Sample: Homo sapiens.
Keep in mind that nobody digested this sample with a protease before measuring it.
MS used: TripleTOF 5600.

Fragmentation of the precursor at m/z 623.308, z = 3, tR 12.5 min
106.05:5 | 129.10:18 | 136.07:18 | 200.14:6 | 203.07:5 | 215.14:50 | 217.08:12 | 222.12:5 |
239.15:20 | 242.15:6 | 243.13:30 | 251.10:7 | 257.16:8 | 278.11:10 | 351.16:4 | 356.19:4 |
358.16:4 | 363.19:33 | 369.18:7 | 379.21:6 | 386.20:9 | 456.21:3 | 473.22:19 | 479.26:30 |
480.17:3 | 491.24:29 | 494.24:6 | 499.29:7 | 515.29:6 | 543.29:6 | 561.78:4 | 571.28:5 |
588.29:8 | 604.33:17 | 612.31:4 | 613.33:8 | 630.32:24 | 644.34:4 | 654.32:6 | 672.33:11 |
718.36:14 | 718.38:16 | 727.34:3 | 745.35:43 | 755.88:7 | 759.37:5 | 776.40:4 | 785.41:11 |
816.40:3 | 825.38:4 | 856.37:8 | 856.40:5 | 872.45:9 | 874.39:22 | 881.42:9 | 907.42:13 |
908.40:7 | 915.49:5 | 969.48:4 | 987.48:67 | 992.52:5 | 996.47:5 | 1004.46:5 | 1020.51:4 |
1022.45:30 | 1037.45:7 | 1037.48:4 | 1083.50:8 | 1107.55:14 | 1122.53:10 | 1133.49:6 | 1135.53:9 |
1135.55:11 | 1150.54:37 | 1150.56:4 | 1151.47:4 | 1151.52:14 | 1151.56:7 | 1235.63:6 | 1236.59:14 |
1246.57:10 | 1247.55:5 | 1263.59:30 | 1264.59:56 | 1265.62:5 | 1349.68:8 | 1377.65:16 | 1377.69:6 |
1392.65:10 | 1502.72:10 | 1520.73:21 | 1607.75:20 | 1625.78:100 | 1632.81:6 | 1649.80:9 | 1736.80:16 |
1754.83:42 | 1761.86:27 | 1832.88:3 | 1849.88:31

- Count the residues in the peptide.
  A total of 16 residues.

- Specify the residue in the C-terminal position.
  The residue is serine (S).

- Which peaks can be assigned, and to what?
  1625.78 (y14) | 987.48 (b9) | 1264.59 (b11) | 215.14 (a2) | 1754.83 (y15) | 1150.54 (b10) | 363.19 (y3) | 243.13 (b2) | 491.24 (y4) | 1607.75 (y14-H2O) | 136.07 (Imm-Y) | 604.33 (y5) | 1377.65 (b12) | 1736.80 (y15-H2O) | 1236.59 (a11) | 718.36 (y6) | 217.08 (y2-H2O) | 672.33 (b6) | 785.41 (b7) | 1246.57 (b11-H2O) | 278.11 (YN internal) | 872.45 (b8) | 881.42 (y7) | 386.20 (QKE internal) | 1083.50 (y9) | 1349.68 (a12) | 499.29 (IQKE internal) | 755.88 (y13++) | 654.32 (b6-H2O) | 1133.49 (b10-NH3) | 543.29 (a5) | 494.24 (b9++) | 242.15 (IQ internal) | 996.47 (y8) | 106.05 (y1) | 203.07 (SD internal) | 571.28 (b5) | 1247.55 (b11-NH3) | 644.34 (a6) | 969.48 (b9-H2O) | 358.16 (b3) | 356.19 (NIQ internal) | 480.17 (SDYN internal)

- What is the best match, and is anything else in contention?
  LEDGRTLSDYNIQKES
Probability correct: 99%

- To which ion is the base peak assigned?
  Identity of m/z 1625.78: y14 - the last 14 residues (DGRTLSDYNIQKES), charge 1+.

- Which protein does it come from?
  Ubiquitin-ribosomal protein eL40 fusion protein (UBA52, P62987), residues 50 to 65 (shared; other genes: 3).